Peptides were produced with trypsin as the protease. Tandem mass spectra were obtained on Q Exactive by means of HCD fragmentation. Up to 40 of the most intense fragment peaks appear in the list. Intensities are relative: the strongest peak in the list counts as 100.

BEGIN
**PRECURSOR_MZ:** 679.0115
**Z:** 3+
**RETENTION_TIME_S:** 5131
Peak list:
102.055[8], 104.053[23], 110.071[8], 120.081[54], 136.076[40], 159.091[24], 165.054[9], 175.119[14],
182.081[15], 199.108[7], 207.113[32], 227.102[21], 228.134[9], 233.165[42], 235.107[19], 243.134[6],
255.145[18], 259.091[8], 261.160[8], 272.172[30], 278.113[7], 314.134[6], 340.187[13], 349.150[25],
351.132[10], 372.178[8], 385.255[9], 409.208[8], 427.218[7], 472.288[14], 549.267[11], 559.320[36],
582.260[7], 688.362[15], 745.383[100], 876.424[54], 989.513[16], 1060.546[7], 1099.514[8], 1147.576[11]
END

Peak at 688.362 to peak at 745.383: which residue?
Peak-to-peak difference 57.021; matches glycine (G), residue mass 57.021.

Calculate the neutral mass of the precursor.
Taking the proton mass 1.00728 off the m/z and then multiplying by 3 gives 2034.013 Da.

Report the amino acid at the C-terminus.
Arginine, i.e. R.

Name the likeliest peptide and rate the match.
AYNLSPELSALMGESSLPR [0.99]

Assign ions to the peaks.
745.38  y7+
876.42  y8+
136.08  imm Y
559.32  y5+
207.11  a2+
272.17  y2+
349.15  b3+
104.05  imm M
227.10  internal PE
235.11  b2+
255.15  y2-NH3+
989.51  y9+
688.36  y6+
175.12  y1+
472.29  y4+
340.19  internal PEL
1147.58  y11+
549.27  b5+
385.26  y3+
228.13  y4-NH3++
102.06  imm E
427.22  internal LSPE
278.11  internal YN
1060.55  y10+
199.11  internal PE-CO
243.13  internal EL
314.13  internal SPE

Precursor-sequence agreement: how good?
By calculation the m/z is 679.0103, which means an error of +1.7 ppm.

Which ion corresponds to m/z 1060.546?
m/z 1060.546, ion y10+, the last 10 residues (ALMGESSLPR), charge 1+.